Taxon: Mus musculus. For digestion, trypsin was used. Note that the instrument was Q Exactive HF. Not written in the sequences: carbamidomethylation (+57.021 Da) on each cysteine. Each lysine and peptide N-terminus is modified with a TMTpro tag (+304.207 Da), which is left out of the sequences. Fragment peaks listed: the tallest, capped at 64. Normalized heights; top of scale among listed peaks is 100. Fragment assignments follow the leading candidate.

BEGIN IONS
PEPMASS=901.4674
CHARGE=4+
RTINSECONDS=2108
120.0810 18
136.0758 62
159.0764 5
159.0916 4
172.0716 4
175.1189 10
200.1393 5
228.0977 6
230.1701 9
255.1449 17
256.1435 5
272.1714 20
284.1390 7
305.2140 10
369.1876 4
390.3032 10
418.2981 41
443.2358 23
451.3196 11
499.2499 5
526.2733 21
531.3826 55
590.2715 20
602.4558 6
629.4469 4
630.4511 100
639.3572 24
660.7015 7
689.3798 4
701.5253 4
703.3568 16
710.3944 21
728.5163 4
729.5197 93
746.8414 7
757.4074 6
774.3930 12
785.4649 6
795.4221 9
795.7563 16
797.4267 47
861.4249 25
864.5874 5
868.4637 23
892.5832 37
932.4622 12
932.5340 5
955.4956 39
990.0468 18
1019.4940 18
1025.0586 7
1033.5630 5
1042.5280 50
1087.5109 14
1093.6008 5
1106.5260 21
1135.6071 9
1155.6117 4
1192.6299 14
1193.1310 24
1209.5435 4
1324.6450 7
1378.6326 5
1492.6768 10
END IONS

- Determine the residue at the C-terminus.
  Arginine, symbol R.

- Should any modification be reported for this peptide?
  Yes. On the peptide: oxidation on M25.

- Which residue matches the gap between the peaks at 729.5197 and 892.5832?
  The spacing comes out at 163.0635. That corresponds to tyrosine (Y), residue mass 163.0633.

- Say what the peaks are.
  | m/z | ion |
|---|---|
| 120.0810 | imm(F) |
| 136.0758 | imm(Y) |
| 159.0764 | internal SA |
| 159.0916 | imm(W) |
| 172.0716 | internal GN |
| 175.1189 | y1 |
| 255.1449 | y2-NH3 |
| 256.1435 | internal PW-CO |
| 272.1714 | y2 |
| 284.1390 | internal PW |
| 305.2140 | intact tag |
| 369.1876 | y3-NH3 |
| 390.3032 | a1 |
| 418.2981 | b1 |
| 443.2358 | y4 |
| 526.2733 | y5-CH4SO |
| 531.3826 | b2 |
| 590.2715 | y5 |
| 602.4558 | a3 |
| 630.4511 | b3 |
| 639.3572 | y6-CH4SO |
| 689.3798 | b14 3+ |
| 701.5253 | a4 |
| 703.3568 | y6 |
| 710.3944 | y7-CH4SO |
| 729.5197 | b4 |
| 757.4074 | b16 3+ |
| 774.3930 | y7 |
| 785.4649 | b10 2+ |
| 795.4221 | b17 3+ |
| 795.7563 | b17 3+ M+1 |
| 797.4267 | y8-CH4SO |
| 861.4249 | y8 |
| 864.5874 | a5 |
| 868.4637 | y9-CH4SO |
| 892.5832 | b5 |
| 932.4622 | y9 |
| 932.5340 | b12 2+ |
| 955.4956 | y10-CH4SO |
| 990.0468 | b13 2+ |
| 1019.4940 | y10 |
| 1025.0586 | b14-NH3 2+ |
| 1033.5630 | b14 2+ |
| 1042.5280 | y11-CH4SO |
| 1106.5260 | y11 |
| 1135.6071 | b16 2+ |
| 1155.6117 | y12-CH4SO |
| 1192.6299 | b17 2+ |
| 1193.1310 | b17 2+ M+1 |

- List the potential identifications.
  LLVVYPWTHRFFDSFGNLSSASAIM(+15.99)GNPR (0.99)

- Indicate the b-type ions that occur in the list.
  b1, b2, b3, b4, b5, b10, b12, b13, b14, b16 and b17.

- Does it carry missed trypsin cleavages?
  1 (after R10).

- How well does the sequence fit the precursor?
  A theoretical m/z of 901.4689 puts the error at -1.7 ppm.